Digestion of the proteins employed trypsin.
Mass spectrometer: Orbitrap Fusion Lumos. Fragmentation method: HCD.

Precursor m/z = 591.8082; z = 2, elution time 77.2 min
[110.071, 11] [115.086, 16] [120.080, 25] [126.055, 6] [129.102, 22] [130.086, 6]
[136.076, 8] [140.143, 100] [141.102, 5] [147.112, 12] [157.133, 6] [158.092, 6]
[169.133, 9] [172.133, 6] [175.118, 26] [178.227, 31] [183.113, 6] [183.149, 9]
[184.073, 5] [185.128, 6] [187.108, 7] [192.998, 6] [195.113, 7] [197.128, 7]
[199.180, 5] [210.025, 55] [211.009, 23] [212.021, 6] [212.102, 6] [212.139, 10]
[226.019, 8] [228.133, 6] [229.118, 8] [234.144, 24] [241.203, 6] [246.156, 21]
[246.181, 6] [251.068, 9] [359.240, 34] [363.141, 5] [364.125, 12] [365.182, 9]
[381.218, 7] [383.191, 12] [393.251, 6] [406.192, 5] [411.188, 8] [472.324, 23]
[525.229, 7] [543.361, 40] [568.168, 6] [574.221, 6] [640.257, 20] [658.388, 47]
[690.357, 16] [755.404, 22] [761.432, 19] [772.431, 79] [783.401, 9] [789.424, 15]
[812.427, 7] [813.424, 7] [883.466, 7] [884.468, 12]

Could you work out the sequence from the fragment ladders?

From precursor m/z 591.8082 and charge 2+, the neutral mass comes to 1181.602 Da.

y ladder from the C-terminus, baseline water + proton = 19.018:
y1 175.118: +156.100 = R
y2 246.156: +71.038 = A
y3 359.240: +113.084 = L/I
y4 472.324: +113.084 = L/I
y5 543.361: +71.037 = A
y6 658.388: +115.027 = D
y7 772.431: +114.043 = N
Delta mass, final y ion to intact peptide (MH+): 410.18 = residues left unassigned

b fragments, read from the N-terminus, starting with one proton (1.007):
b? 411.188: +410.181 = residues left unassigned
b? 525.229: +114.041 = N
b? 640.257: +115.028 = D

From these steps alone: [gap 410.181]NDALLAR. Any L could be I.

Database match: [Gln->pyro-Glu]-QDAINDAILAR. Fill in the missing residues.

410.181: [Gln->pyro-Glu]-QDAI, 410.180 by calculation
Whole peptide: calculated 1181.604 Da, measured 1181.602.

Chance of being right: 0.99
Explained peaks: y1 at 175.118 | y2 at 246.156 | y3 at 359.240 | y4 at 472.324 | y5 at 543.361 | y6 at 658.388 | y7 at 772.431 | b4 at 411.188 | b5 at 525.229 | b6 at 640.257 | y1-NH3 at 158.092 | y7-NH3 at 755.404 | a4 at 383.191